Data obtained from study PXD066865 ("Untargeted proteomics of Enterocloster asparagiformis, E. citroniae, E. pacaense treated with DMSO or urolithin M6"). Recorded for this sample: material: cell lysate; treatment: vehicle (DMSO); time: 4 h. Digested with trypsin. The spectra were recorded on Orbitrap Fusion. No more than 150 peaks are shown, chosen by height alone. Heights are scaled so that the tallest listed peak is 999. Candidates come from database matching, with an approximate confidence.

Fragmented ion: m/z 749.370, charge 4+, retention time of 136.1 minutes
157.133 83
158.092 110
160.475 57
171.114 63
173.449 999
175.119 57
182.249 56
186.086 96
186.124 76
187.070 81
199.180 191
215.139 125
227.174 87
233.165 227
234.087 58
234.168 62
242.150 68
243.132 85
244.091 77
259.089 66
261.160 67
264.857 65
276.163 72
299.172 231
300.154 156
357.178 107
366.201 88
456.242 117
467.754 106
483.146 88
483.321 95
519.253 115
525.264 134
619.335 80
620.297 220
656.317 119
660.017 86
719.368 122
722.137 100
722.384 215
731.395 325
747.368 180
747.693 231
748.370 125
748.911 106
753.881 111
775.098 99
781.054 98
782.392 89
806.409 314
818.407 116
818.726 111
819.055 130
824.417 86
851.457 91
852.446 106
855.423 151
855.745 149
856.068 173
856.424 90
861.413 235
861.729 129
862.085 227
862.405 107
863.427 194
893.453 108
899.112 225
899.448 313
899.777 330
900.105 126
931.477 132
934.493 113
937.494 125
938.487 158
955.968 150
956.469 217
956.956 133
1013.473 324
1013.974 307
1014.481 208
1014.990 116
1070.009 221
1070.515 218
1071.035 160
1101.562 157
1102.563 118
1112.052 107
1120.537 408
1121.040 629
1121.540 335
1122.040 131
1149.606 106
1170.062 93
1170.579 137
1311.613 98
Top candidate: DALLENVTLDADGKIDFDDKSVTENTR (high, 99%)
Modified residues: none; Molecular formula: C126H204N34O50; Calculated monoisotopic mass: 2993.4466 Da; Matched intensity: 47%; Bonds covered: 18 of 26; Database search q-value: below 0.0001; Taxon: [Clostridium] asparagiforme; Order taken from the database: D1-A2, A11-D16, F17-D18, E24-N25
Fragment annotation:
* 1121.040 = y20^2+ M+1
* 1120.537 = y20^2+
* 1121.540 = y20^2+ M+2
* 899.777 = y24^3+ M+2
* 1013.473 = y18^2+
* 806.409 = y7
* 899.448 = y24^3+ M+1
* 1013.974 = y18^2+ M+1
* 861.413 = y23^3+
* 899.112 = y24^3+
* 1070.009 = y19^2+
* 620.297 = y5
* 1070.515 = y19^2+ M+1
* 956.469 = y17^2+ M+1
* 1014.481 = y18^2+ M+2
* 747.368 = y20^3+
* 300.154 = b3
* 955.968 = y17^2+
* 525.264 = y9^2+
* 1122.040 = y20^2+ M+3
* 900.105 = y24^3+ M+3
* 719.368 = y6
* 656.317 = b6
* 456.242 = int LENV
* 818.407 = y22^3+
* 1014.990 = y18^2+ M+3
* 519.253 = y4
* 934.493 = y8
* 158.092 = y1-17
* 357.178 = int LEN
* 467.754 = y8^2+
* 1311.613 = y11
* 1170.062 = y21^2+
* 187.070 = b2
* 244.091 = int ADG
* 276.163 = y2
* 175.119 = y1